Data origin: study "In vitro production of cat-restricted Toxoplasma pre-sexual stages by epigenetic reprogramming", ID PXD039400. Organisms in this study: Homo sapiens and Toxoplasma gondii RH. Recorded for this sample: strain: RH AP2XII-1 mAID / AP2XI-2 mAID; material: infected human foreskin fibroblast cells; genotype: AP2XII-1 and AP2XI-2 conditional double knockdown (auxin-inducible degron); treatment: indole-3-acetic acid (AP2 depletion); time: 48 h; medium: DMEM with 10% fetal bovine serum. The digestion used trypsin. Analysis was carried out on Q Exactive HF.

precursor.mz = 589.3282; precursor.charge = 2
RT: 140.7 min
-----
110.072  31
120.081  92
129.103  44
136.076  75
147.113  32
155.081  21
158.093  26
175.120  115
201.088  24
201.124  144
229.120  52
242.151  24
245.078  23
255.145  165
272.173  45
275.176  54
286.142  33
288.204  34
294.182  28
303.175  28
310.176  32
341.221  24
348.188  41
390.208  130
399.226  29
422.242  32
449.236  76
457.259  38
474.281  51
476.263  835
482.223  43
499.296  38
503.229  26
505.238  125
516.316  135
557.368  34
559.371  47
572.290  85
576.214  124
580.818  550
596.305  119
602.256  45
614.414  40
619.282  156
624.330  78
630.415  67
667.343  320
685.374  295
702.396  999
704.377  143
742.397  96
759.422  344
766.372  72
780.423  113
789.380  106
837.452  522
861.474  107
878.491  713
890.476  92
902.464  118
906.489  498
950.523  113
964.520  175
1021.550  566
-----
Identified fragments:
* 175.120 = y1
* 272.173 = y2
* 476.263 = y4
* 704.377 = y6
* 964.520 = y8
* 1021.550 = y9
* 474.281 = b4
* 294.182 = b5++
* 702.396 = b6
* 759.422 = b7
* 906.489 = b8
* 158.093 = y1-NH3
* 255.145 = y2-NH3
* 457.259 = b4-NH3
* 685.374 = b6-NH3
* 742.397 = b7-NH3
* 878.491 = a8
* 580.818 = precursor-NH3++
* 201.124 = int(LD-CO)
* 229.120 = int(LD)
* 286.142 = int(LDG)
* 399.226 = int(ILDG)
* 120.081 = immonium F
Peptide matches: {"RGFILDGFPR": 0.99}
Modified residues: none | Chemical formula: C55H84N16O13 | Protein: Adenylate kinase, putative (BN1205_065740, B9PM93) | Protein's organism: Toxoplasma gondii | Precursor neutral mass: 1176.642 Da | Order taken from the database: F3-I4